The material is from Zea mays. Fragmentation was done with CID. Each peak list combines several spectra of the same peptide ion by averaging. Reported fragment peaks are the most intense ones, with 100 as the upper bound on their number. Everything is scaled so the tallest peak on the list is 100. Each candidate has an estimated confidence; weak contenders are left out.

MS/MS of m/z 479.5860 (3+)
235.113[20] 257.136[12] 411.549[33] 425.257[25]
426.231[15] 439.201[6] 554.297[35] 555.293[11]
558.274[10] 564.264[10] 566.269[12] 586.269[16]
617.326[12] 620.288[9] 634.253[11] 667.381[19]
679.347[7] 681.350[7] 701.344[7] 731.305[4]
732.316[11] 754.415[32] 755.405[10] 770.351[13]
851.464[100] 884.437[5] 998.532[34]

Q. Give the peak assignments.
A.
  425.257 y3
  554.297 y4
  667.381 y5
  754.415 y6
  851.464 y7
  426.231 y7++
  998.532 y8
  411.549 y10+++
  439.201 b4
  586.269 b5
  770.351 b7
  681.350 y11-H2O++
  566.269 b10-H2O++
  558.274 a5
  235.113 internal PH
  564.264 internal PSLEH
  679.347 internal PHFPSL
  555.293 y4 isotope

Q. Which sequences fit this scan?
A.
- GFPHFPSLEHLR | 99%